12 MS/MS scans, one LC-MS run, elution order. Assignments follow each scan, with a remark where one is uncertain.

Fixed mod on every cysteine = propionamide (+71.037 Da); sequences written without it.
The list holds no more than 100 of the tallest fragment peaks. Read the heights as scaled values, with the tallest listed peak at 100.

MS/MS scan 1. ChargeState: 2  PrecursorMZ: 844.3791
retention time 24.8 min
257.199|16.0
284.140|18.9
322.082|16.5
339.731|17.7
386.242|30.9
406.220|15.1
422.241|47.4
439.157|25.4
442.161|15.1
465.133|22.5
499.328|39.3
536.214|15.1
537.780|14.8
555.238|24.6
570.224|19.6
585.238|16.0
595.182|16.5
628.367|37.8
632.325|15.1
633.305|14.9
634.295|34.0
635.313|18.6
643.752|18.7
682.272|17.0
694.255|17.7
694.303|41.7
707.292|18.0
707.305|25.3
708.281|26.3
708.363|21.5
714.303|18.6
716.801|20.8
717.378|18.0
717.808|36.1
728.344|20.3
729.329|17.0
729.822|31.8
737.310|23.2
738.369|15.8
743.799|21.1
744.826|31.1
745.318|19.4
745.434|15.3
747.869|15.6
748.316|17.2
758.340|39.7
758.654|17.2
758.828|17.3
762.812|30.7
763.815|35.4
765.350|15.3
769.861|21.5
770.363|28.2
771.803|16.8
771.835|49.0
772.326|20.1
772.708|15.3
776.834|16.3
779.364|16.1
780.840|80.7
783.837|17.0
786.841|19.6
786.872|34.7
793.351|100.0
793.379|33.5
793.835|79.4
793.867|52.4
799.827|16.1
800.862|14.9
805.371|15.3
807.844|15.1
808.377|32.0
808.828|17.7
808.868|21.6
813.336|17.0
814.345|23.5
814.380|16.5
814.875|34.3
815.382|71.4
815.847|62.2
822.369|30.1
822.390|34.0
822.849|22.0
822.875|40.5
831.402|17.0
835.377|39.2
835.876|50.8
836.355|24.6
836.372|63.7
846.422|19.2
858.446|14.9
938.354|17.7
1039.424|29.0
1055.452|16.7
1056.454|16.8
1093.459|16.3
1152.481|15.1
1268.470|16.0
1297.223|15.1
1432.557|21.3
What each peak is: no ion series assigned
Sequence: no peptide assigned

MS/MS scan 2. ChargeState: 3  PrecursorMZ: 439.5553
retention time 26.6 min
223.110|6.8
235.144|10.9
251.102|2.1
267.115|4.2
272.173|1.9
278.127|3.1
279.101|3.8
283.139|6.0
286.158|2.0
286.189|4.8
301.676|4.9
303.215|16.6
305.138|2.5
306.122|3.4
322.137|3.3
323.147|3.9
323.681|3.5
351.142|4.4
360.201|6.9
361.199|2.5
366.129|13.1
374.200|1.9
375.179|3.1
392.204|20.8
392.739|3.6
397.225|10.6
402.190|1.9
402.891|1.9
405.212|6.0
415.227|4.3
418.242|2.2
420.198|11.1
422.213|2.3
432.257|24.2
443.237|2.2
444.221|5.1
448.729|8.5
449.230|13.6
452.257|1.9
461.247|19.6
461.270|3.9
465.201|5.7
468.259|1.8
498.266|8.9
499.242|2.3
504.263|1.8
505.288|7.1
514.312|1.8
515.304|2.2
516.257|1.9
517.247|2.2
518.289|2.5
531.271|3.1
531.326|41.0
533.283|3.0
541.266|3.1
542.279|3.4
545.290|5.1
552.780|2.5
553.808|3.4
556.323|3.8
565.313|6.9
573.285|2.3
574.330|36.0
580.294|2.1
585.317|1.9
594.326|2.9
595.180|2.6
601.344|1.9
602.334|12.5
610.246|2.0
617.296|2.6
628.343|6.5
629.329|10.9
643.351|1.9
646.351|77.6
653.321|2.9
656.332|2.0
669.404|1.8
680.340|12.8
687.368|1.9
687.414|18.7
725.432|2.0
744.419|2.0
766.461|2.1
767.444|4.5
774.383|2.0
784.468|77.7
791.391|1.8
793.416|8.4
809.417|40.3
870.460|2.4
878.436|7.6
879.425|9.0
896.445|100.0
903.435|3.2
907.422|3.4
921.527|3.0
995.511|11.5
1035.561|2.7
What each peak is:
m/z 303.215: y2
m/z 432.257: y3
m/z 531.326: y4
m/z 646.351: y5
m/z 323.681: y5^2
m/z 809.417: y6
m/z 405.212: y6^2
m/z 896.445: y7
m/z 448.729: y7^2
m/z 995.511: y8
m/z 498.266: y8^2
m/z 322.137: b3
m/z 286.189: y2-NH3
m/z 415.227: y3-NH3
m/z 628.343: y5-H2O
m/z 629.329: y5-NH3
m/z 791.391: y6-H2O
m/z 878.436: y7-H2O
m/z 879.425: y7-NH3
m/z 223.110: internal-SY-CO
m/z 251.102: internal-SY
m/z 366.129: internal-SYD
m/z 465.201: internal-VSYD
Sequence: SAYVSYDVQ[Deamidated]KR
Confidence: confident

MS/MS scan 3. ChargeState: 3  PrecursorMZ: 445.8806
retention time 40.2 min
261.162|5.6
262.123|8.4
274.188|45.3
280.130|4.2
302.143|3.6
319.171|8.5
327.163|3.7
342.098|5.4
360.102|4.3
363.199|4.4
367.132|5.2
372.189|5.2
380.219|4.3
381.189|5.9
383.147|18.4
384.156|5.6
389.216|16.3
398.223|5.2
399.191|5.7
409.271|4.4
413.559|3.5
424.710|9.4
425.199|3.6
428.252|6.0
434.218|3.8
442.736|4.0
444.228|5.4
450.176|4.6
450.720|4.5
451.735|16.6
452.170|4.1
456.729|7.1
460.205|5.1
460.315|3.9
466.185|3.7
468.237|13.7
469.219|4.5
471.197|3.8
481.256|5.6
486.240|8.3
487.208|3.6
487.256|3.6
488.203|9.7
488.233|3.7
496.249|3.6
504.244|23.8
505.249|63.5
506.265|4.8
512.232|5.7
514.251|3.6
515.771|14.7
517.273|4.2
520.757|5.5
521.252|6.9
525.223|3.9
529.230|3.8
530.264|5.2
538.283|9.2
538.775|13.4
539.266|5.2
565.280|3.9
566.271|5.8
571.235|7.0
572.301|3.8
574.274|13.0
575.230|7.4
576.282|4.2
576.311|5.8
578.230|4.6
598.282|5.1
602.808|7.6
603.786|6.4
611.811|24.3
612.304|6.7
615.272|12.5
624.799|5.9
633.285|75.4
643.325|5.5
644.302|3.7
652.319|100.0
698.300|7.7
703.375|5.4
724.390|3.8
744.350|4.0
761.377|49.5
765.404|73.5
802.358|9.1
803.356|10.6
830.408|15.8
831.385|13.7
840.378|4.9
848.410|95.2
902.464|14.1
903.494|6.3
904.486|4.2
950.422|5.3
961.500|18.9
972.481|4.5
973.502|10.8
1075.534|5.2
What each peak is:
m/z 319.171: y3
m/z 505.249: y4
m/z 652.319: y5
m/z 765.404: y6
m/z 902.464: y7
m/z 451.735: y7^2
m/z 973.502: y8
m/z 487.256: y8^2
m/z 574.274: y9^2
m/z 624.799: y10^2
m/z 571.235: b5
m/z 831.385: b7
m/z 302.143: y3-NH3
m/z 488.233: y4-NH3
m/z 442.736: y7-H2O^2
m/z 565.280: y9-H2O^2
m/z 383.147: internal-CAH
Sequence: STCAHLFWSGR
Confidence: confident

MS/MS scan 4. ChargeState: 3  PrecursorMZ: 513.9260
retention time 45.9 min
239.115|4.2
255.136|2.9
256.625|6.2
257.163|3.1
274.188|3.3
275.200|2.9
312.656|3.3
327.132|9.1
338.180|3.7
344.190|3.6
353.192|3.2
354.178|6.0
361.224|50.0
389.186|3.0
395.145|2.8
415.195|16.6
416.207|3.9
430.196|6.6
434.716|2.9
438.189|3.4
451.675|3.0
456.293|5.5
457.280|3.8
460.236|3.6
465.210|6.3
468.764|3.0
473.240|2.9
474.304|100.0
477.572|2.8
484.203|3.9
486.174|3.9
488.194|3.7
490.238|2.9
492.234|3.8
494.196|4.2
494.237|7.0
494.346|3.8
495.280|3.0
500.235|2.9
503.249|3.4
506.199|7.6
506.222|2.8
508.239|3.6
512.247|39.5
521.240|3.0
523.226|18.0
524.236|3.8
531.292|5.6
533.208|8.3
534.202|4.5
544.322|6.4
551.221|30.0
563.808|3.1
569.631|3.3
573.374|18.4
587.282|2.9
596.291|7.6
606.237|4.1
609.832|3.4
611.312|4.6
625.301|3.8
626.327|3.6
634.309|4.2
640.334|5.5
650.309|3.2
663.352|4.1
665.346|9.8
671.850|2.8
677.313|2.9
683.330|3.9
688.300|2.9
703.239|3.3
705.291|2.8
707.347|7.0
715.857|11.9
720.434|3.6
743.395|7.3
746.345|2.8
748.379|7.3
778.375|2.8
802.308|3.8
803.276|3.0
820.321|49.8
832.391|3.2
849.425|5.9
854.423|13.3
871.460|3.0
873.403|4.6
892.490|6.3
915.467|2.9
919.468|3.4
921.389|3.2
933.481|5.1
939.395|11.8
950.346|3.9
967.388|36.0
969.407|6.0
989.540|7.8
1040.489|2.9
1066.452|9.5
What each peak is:
m/z 274.188: y2
m/z 361.224: y3
m/z 474.304: y4
m/z 573.374: y5
m/z 720.434: y6
m/z 892.490: y8
m/z 989.540: y9
m/z 495.280: y9^2
m/z 563.808: y10^2
m/z 327.132: b3
m/z 551.221: b5
m/z 705.291: b7
m/z 820.321: b8
m/z 967.388: b9
m/z 484.203: b9^2
m/z 1066.452: b10
m/z 683.330: b13^2
m/z 257.163: y2-NH3
m/z 344.190: y3-NH3
m/z 456.293: y4-H2O
m/z 457.280: y4-NH3
m/z 533.208: b5-H2O
m/z 534.202: b5-NH3
m/z 802.308: b8-H2O
m/z 950.346: b9-NH3
m/z 523.226: a5
m/z 939.395: a9
m/z 508.239: precursor-NH3^3
Sequence: [Glu->pyro-Glu]-ESQSHPGDFVLSVR
Confidence: likely

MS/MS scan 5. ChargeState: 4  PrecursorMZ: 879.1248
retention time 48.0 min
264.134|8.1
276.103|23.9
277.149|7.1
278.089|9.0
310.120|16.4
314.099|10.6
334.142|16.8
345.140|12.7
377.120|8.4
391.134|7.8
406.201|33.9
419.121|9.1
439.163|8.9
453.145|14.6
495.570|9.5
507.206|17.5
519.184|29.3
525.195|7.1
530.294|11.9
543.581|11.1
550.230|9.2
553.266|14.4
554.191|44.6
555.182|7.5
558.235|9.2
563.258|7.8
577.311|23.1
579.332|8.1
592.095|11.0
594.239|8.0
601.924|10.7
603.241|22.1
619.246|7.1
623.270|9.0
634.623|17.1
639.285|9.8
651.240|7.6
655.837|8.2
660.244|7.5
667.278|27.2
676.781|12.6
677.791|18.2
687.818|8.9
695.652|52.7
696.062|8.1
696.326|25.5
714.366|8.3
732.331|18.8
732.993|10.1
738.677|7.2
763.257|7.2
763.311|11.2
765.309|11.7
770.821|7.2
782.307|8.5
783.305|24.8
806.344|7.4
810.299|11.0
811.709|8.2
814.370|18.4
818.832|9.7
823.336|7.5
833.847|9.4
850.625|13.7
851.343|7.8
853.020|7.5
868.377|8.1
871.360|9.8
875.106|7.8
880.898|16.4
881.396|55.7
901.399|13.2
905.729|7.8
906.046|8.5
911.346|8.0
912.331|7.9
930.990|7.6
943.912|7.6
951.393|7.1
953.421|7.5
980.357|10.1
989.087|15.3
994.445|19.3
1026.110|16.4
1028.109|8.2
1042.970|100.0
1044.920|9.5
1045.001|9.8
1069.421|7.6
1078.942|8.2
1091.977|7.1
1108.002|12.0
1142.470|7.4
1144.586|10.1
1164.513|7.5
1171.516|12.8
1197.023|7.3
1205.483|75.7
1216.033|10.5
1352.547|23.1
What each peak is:
m/z 577.311: y5
m/z 714.366: y6
m/z 814.370: y14^2
m/z 901.399: y15^2
m/z 994.445: y17^2
m/z 1042.970: y18^2
m/z 695.652: y18^3
m/z 1171.516: y20^2
m/z 868.377: y22^3
m/z 276.103: b2
m/z 439.163: b3
m/z 554.191: b4
m/z 667.278: b5
m/z 782.307: b6
m/z 911.346: b7
m/z 639.285: a5
m/z 345.140: internal-SEQ
m/z 419.121: internal-DEC
m/z 453.145: internal-CYD
m/z 507.206: internal-YDID
m/z 519.184: internal-CSEQ
Sequence: TCYDIDECSEQPSVCGSH[Oxidation]TICNNHPGTFR
Confidence: unlikely
Other contenders: TCYDIDECSEQPSVCGSHTICNNHP[Oxidation]GTFR, unlikely
The site of the modification is ambiguous.

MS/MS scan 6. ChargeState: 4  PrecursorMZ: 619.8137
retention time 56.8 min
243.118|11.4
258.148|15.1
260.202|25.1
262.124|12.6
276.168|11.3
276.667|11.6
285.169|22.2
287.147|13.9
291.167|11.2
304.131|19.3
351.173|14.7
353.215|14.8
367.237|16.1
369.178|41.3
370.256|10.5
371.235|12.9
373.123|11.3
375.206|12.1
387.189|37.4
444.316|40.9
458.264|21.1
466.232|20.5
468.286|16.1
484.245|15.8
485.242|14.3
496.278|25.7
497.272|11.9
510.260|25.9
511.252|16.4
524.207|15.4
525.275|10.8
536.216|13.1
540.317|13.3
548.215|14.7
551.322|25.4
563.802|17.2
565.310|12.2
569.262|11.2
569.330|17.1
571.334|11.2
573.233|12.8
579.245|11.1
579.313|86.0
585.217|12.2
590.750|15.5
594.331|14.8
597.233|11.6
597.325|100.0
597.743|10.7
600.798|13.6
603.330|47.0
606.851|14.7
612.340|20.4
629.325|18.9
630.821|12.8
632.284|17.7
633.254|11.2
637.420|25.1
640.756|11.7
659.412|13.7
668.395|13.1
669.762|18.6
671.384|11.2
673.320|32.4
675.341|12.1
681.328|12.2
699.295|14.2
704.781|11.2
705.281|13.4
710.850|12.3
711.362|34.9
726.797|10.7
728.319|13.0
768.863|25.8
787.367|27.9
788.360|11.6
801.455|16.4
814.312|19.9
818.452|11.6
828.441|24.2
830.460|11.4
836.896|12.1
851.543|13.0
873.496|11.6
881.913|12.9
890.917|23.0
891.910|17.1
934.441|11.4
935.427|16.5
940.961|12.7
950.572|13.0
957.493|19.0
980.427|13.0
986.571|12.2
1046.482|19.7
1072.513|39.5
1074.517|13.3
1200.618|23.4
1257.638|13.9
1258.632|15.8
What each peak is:
m/z 260.202: y2
m/z 444.316: y4
m/z 828.441: y8
m/z 957.493: y9
m/z 1072.513: y10
m/z 1200.618: y11
m/z 600.798: y11^2
m/z 1257.638: y12
m/z 629.325: y12^2
m/z 710.850: y13^2
m/z 890.917: y17^2
m/z 258.148: b2
m/z 387.189: b3
m/z 484.245: b4
m/z 597.325: b5
m/z 881.913: y17-H2O^2
m/z 369.178: b3-H2O
m/z 466.232: b4-H2O
m/z 579.313: b5-H2O
m/z 569.330: a5
m/z 367.237: internal-PIVG
m/z 468.286: internal-KEPI
m/z 1258.632: y12 13C
Sequence: EKEPIVGSTDYGKDEDS[Dehydrated]AEALLK
Confidence: unlikely
Other contenders: EKEPIVGSTDYGKDED[Dehydrated]SAEALLK, unlikely; EKEPIVGSTDYGKDEDSAE[Dehydrated]ALLK, unlikely; EKEPIVGSTDYGKDE[Dehydrated]DSAEALLK, unlikely
The site of the modification is ambiguous.

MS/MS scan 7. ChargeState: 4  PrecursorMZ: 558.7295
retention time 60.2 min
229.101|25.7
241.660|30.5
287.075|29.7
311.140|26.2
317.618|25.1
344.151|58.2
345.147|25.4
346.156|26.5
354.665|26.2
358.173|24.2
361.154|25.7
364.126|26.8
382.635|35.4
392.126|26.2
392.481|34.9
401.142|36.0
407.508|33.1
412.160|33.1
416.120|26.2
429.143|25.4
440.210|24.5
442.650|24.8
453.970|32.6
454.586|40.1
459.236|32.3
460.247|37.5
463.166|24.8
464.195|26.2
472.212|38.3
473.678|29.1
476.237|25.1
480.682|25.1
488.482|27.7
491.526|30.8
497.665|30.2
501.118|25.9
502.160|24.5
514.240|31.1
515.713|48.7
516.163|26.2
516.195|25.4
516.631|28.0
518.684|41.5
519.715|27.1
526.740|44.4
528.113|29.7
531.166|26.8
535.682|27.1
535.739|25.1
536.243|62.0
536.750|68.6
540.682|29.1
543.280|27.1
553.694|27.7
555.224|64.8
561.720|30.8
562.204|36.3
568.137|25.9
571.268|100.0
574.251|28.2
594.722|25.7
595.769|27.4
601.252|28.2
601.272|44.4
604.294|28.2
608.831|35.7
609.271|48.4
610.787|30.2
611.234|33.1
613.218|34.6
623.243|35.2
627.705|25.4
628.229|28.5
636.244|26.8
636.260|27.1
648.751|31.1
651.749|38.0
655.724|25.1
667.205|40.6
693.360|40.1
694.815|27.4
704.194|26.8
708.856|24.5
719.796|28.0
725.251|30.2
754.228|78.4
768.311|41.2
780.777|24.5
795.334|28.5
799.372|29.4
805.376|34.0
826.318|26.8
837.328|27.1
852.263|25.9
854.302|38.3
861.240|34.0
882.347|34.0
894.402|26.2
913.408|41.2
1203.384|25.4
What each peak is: no ion series assigned
Sequence: no peptide assigned

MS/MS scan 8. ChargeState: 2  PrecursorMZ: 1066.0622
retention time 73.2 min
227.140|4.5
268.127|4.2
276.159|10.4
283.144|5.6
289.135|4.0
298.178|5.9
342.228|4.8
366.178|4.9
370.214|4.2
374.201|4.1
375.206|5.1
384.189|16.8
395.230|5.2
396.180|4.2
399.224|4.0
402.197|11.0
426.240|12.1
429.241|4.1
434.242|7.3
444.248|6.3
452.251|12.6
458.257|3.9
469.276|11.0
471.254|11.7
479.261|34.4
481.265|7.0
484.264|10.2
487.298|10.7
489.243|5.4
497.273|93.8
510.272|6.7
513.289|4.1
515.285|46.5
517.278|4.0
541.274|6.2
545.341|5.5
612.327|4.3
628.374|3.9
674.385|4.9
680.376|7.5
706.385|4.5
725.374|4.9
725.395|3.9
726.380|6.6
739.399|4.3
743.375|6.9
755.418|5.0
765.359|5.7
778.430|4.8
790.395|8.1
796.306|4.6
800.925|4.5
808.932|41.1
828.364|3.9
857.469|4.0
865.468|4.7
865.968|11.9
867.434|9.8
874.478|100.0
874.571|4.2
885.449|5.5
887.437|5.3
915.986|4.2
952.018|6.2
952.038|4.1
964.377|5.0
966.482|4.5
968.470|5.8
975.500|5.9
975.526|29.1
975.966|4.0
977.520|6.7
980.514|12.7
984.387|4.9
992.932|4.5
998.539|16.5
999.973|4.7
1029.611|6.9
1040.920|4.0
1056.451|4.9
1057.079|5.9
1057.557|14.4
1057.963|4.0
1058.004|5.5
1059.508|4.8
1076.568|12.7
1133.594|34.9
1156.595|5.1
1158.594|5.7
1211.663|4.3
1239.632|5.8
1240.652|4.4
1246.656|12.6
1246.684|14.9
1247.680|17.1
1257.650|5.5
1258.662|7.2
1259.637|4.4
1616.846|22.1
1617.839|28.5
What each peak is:
m/z 680.376: y5
m/z 874.478: y7
m/z 975.526: y8
m/z 1076.568: y9
m/z 1133.594: y10
m/z 1246.684: y11
m/z 1616.846: y14
m/z 808.932: y14^2
m/z 865.468: y15^2
m/z 915.986: y16^2
m/z 402.197: b5
m/z 515.285: b6
m/z 612.327: b7
m/z 885.449: b9
m/z 998.539: b10
m/z 1156.595: b12
m/z 1257.650: b13
m/z 283.144: b4-H2O
m/z 384.189: b5-H2O
m/z 497.273: b6-H2O
m/z 867.434: b9-H2O
m/z 980.514: b10-H2O
m/z 1239.632: b13-H2O
m/z 374.201: a5
m/z 1057.079: precursor-H2O^2
m/z 1057.557: precursor-NH3^2
m/z 1247.680: y11 13C
m/z 1258.662: b13 13C
m/z 1617.839: y14 13C
Sequence: GATATLPCVLGTTPPS[Formyl]YKVR
Confidence: likely
Other contenders: GATATLPCVLGTTPPSYK[Formyl]VR, unlikely
The site of the modification is ambiguous.

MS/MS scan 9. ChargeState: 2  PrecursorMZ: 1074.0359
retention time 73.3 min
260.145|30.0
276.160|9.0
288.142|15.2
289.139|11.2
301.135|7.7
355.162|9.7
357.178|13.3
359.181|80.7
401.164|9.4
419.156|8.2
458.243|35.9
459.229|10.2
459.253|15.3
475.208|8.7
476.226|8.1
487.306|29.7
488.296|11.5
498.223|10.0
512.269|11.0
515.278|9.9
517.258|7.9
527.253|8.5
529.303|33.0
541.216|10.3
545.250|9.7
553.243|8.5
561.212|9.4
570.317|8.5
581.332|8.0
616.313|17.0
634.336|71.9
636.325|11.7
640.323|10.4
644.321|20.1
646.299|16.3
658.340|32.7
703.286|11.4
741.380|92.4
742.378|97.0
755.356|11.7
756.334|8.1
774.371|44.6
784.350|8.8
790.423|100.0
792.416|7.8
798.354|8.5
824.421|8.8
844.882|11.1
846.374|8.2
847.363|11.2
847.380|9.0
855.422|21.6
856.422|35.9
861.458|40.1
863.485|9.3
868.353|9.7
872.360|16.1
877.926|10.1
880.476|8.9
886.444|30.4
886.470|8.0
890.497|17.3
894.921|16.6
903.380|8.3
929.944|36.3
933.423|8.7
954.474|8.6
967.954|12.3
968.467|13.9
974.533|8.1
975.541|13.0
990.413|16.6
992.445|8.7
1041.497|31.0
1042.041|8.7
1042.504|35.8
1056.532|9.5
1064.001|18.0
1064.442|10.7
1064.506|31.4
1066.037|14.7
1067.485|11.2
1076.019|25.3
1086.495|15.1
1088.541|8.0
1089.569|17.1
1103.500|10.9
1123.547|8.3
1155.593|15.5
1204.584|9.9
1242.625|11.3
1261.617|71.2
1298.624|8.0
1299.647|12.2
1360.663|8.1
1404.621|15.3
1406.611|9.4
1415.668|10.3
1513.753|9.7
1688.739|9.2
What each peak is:
m/z 487.306: y4
m/z 634.336: y5
m/z 790.423: y7
m/z 861.458: y8
m/z 974.533: y9
m/z 1089.569: y10
m/z 1204.584: y11
m/z 1261.617: y12
m/z 967.954: y18^2
m/z 658.340: b6
m/z 886.444: b8
m/z 1513.753: b15
m/z 894.921: y17-NH3^2
m/z 512.269: b5-H2O
m/z 640.323: b6-H2O
m/z 755.356: b7-H2O
m/z 756.334: b7-NH3
m/z 1042.041: precursor-CH4SO^2
m/z 357.178: internal-QDL
m/z 401.164: internal-DLGN[Deamidated]
Sequence: VIESTQDLGN[Deamidated]DLAGVM[Oxidation]ALQR
Confidence: confident

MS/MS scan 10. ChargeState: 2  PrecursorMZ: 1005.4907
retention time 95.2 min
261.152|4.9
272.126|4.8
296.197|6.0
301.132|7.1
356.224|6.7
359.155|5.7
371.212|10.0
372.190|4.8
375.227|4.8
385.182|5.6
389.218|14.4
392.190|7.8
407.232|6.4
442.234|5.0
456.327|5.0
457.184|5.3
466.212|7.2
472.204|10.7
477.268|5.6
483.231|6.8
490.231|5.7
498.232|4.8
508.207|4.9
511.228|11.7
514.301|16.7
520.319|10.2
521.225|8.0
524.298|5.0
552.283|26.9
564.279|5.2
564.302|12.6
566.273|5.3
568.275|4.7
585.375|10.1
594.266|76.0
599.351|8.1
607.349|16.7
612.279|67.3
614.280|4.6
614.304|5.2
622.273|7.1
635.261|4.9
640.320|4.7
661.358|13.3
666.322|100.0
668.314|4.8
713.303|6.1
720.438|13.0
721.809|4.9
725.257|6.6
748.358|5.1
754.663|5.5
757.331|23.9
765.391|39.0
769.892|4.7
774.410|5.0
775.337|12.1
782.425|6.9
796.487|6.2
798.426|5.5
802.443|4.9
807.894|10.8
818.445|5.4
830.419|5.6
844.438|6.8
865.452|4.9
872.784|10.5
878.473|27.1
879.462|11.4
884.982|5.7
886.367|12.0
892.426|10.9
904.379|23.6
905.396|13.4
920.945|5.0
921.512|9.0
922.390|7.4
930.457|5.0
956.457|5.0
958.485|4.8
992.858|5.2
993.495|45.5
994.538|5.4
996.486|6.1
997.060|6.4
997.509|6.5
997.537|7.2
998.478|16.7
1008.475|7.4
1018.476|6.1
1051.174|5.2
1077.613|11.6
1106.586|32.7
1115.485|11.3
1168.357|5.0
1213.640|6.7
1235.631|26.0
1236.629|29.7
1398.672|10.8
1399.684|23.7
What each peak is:
m/z 261.152: y2
m/z 389.218: y3
m/z 552.283: y4
m/z 666.322: y5
m/z 765.391: y6
m/z 878.473: y7
m/z 993.495: y8
m/z 1106.586: y9
m/z 1235.631: y10
m/z 1398.672: y11
m/z 511.228: b4
m/z 612.279: b5
m/z 775.337: b6
m/z 904.379: b7
m/z 372.190: y3-NH3
m/z 748.358: y6-NH3
m/z 594.266: b5-H2O
m/z 757.331: b6-H2O
m/z 886.367: b7-H2O
m/z 1115.485: b9-NH3
m/z 996.486: precursor-H2O^2
m/z 301.132: internal-WN
m/z 508.207: internal-NTYE
m/z 521.225: internal-YELD
m/z 1236.629: y10 13C
Sequence: [Glu->pyro-Glu]-EVWNTYELDLVNYQNK
Confidence: likely

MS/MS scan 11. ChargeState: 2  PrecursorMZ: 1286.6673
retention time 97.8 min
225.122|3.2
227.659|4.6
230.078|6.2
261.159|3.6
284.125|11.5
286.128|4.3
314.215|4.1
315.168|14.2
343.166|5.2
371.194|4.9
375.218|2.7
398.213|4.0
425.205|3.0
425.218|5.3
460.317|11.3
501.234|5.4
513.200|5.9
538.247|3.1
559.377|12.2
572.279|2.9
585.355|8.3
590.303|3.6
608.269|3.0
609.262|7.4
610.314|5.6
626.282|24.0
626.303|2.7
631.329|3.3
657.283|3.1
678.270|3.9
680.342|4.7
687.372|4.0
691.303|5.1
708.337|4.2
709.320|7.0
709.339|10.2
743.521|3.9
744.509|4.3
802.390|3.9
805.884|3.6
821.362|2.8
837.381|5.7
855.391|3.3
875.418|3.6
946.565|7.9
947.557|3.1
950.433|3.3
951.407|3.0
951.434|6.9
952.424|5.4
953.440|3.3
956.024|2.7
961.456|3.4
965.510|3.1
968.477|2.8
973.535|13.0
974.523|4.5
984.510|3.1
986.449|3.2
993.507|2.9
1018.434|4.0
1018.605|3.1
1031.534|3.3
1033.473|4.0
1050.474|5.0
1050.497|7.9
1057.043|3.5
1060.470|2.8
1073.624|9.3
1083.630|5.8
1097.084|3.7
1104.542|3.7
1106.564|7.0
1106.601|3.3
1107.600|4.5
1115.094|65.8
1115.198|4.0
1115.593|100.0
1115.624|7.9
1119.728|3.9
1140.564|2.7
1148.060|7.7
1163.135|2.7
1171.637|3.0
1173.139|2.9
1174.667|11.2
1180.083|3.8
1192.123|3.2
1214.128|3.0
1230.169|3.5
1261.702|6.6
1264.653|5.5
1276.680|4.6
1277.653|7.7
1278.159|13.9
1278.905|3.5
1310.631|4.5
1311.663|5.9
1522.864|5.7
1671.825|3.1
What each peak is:
m/z 460.317: y4
m/z 559.377: y5
m/z 1073.624: y11
m/z 1174.667: y12
m/z 1261.702: y13
m/z 973.535: y19^2
m/z 1115.094: y22^2
m/z 1171.637: y23^2
m/z 230.078: b3
m/z 343.166: b4
m/z 626.282: b7
m/z 837.381: b9
m/z 951.407: b10
m/z 1050.474: b11
m/z 1310.631: b13
m/z 1106.564: y22-NH3^2
m/z 1163.135: y23-NH3^2
m/z 608.269: b7-H2O
m/z 1033.473: b11-NH3
m/z 315.168: a4
m/z 1277.653: precursor-NH3^2
m/z 284.125: internal-PAD
m/z 425.218: internal-PNNV
m/z 609.262: internal-PADPNN
m/z 1115.593: y22^2 13C
m/z 1278.159: precursor-NH3^2 13C
Sequence: DGGIPADPNNVFLSTGASDAIVTVLK with an M+1 precursor
Confidence: probable

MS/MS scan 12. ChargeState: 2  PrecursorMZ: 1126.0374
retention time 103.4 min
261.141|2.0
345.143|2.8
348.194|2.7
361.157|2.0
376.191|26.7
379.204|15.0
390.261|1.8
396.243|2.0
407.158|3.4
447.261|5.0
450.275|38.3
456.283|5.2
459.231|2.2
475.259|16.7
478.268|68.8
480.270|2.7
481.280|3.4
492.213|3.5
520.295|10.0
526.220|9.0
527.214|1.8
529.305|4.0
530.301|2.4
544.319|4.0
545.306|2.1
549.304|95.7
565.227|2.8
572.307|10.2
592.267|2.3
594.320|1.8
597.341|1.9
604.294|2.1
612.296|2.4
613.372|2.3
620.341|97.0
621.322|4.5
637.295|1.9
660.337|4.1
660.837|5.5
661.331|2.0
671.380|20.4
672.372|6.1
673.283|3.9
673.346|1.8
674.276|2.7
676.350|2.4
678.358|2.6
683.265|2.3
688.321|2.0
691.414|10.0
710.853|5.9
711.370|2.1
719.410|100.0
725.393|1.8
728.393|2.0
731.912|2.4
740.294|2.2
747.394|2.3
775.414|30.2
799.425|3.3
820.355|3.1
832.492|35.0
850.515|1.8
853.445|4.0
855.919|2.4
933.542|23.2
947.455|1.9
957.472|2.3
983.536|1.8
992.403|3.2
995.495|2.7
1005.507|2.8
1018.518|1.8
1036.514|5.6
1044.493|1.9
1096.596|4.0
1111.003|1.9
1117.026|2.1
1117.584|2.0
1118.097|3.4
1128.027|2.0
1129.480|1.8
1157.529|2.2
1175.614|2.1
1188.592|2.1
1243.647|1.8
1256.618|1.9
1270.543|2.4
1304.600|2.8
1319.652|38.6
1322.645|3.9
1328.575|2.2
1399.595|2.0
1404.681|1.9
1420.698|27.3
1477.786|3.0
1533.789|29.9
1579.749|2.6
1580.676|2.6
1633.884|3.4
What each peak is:
m/z 526.220: y5
m/z 673.283: y6
m/z 820.355: y7
m/z 992.403: y9
m/z 1580.676: y14
m/z 376.191: b3
m/z 475.259: b4
m/z 572.307: b5
m/z 671.380: b6
m/z 983.536: b9
m/z 1096.596: b10
m/z 407.158: y4-H2O
m/z 348.194: a3
m/z 447.261: a4
m/z 544.319: a5
m/z 1117.026: precursor-H2O^2
Sequence: FDLVPVPTNLYGDFFTGDAY
Confidence: probable

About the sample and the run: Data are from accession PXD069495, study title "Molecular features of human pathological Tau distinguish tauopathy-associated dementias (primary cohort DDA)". Organism of origin: Homo sapiens. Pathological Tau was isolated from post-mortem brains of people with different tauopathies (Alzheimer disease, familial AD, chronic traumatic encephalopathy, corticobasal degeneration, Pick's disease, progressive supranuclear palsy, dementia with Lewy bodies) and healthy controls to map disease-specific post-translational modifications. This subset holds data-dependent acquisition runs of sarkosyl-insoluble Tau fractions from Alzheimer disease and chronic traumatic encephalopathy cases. Sample conditions: material: cerebral cortex; clinical group: Alzheimer disease; extract: sarkosyl-insoluble fraction. Digest: trypsin. Mass spectrometer: timsTOF Pro.